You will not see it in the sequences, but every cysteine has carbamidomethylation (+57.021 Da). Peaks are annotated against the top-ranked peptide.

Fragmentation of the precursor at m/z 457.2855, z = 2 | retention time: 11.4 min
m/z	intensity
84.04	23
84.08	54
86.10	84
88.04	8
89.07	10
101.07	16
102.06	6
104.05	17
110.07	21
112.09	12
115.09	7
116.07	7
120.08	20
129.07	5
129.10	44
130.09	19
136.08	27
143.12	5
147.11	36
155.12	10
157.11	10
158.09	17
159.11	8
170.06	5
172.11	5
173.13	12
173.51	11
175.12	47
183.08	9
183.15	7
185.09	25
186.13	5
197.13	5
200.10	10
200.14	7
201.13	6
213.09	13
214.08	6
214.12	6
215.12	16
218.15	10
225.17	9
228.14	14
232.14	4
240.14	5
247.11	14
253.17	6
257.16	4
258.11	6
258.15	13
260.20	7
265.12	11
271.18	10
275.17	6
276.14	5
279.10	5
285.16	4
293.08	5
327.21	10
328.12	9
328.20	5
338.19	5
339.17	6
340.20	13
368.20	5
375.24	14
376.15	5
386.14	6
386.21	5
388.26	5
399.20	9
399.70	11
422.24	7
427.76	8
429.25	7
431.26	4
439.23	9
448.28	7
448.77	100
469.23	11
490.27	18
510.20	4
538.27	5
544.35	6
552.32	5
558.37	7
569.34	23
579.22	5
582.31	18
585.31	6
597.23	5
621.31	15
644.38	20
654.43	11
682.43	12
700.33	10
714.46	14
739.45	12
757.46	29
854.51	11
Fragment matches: 175.12 y1 +R, 232.14 y2 +G, 644.38 y6, 757.46 y7 +L, 569.34 b5, 682.43 b6 +I, 739.45 b7 +G, 157.11 y1-18, 158.09 y1-17, 215.12 y2-17, 328.20 y3-17, 253.17 b2-17, 439.23 b4-17, 552.32 b5-17, 654.43 a6, 448.28 p-18(2+), 448.77 p-17(2+), 84.04 immonium E-18, 86.10 immonium L/I, 102.06 immonium E, 112.09 immonium R-17
Best candidate: RLGELIGR
How sure: 99%
Not ruled out: -
Mods: none | Elemental formula: C39H72N14O11 | Precursor mass error: +6.5 ppm | Matched intensity: 35% | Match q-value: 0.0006 | Order not fixed by the main ion series: G3-L5

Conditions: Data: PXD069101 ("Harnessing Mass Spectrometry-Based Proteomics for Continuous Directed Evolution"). Organism(s): Saccharomyces cerevisiae. Yeast OrthoRep populations carrying the Arabidopsis methionine synthases AtMS1 or AtMS2 were continuously evolved under rising selenomethionine in methionine-free medium. Label-free untargeted proteomics compared evolved with unevolved (starter) populations of each enzyme to assess target enzyme abundance and host methionine metabolic adaptation. Recorded for this sample: method: nano C18 LC, Orbitrap Fusion DDA, label-free. Digestion of the proteins employed trypsin. Peptide fragmentation: HCD.